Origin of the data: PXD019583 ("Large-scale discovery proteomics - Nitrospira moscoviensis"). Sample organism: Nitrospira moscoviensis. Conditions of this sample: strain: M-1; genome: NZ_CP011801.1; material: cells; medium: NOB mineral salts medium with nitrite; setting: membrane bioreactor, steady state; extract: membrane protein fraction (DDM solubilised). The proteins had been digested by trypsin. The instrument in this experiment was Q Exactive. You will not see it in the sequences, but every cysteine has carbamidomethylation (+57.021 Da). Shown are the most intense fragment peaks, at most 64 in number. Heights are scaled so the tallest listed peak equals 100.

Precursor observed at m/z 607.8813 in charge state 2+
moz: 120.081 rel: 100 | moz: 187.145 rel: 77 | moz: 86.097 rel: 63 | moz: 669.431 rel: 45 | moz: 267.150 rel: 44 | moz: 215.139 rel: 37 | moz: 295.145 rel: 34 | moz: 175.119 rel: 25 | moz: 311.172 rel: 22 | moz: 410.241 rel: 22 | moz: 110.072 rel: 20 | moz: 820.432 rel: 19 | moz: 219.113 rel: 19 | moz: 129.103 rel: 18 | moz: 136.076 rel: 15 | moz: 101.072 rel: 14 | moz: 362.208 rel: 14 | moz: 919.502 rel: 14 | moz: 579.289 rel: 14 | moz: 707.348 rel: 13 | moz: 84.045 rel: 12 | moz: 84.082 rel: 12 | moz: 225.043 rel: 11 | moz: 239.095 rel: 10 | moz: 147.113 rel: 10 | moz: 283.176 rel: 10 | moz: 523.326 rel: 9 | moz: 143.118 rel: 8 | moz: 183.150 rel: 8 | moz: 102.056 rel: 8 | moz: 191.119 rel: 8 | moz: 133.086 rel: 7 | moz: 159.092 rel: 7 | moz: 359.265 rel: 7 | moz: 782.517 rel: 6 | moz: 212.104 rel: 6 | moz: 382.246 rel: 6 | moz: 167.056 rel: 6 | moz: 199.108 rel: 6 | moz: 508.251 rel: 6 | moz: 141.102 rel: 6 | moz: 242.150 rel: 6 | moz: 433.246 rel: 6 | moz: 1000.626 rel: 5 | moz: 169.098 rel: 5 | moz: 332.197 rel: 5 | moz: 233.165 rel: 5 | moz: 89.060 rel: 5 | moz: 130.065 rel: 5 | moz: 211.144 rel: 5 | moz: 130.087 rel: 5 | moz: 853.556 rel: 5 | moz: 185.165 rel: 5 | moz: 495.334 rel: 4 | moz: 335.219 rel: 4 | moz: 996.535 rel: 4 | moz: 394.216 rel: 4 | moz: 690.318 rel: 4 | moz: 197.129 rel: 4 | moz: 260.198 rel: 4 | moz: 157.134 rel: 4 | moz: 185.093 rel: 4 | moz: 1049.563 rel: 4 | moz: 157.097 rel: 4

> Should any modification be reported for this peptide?
No, none to report.

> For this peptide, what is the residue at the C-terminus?
K, lysine.

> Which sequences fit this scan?
TLFALPGGVVLK (very strong, 99%)

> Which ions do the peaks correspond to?
imm. K-NH3 at 84.082, imm. L/I at 86.097, imm. F at 120.081, y1-H2O at 129.103, y1-NH3 at 130.087, y1 at 147.113, int. GV at 157.097, int. LP-CO at 183.150, a2 at 187.145, int. FA-CO at 191.119, b2-H2O at 197.129, int. LP at 211.144, int. PGG at 212.104, b2 at 215.139, int. FA at 219.113, y2 at 260.198, int. PGGV at 311.172, int. LFA at 332.197, y7++ at 335.219, y3 at 359.265, b3 at 362.208, int. PGGVV at 410.241, b4 at 433.246, int. PGGVVL at 523.326, y7 at 669.431, y8 at 782.517, y9 at 853.556, y10 at 1000.626
Probably mixed in: FFVLQAAFDR, 2+, precursor 607.32. Ions: y1 at 175.119, b2 at 295.145, b3 at 394.216, y4 at 508.251, y5 at 579.289, y6 at 707.348, y7 at 820.432, y8 at 919.502